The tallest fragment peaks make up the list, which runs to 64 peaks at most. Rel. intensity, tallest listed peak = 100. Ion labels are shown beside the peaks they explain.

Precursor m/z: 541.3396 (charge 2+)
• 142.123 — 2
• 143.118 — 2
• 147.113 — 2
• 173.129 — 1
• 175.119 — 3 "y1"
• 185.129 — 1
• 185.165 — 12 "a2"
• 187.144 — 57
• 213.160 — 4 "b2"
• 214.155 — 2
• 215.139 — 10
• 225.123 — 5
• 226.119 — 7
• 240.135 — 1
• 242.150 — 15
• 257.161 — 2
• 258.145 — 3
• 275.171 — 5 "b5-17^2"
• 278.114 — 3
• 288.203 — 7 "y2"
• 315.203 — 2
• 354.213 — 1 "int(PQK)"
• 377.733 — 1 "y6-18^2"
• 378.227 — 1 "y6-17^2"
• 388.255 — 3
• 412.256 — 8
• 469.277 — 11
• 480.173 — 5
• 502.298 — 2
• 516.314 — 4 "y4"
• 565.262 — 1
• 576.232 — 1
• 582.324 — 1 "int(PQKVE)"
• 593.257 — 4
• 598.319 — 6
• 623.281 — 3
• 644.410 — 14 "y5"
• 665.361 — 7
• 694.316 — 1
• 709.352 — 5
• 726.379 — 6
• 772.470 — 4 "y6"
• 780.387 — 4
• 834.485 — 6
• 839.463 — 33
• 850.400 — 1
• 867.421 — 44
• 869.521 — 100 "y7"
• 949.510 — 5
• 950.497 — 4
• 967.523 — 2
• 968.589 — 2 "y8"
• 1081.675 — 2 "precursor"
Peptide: IVPQKVEIR
Reliability: 99%
Not ruled out: none found
Mods: none | Chemical formula: C49H88N14O13 | Precursor mass error: -0.8 ppm | Explained intensity: 37% | Bonds covered: 7 of 8 | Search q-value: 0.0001 | Order taken from the database: V6-E7

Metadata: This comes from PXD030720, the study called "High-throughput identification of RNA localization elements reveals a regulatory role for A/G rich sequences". Biological source: Mus musculus. Experimental condition: material: RNA pull-down eluate from differentiated neuronal cell lysate; extract: desthiobiotinylated RNA affinity purification. Enzymatic digestion was performed using trypsin. The instrument in this experiment was Q Exactive HF. Fragment peaks have been charge-reduced to 1+ wherever their charge could be determined.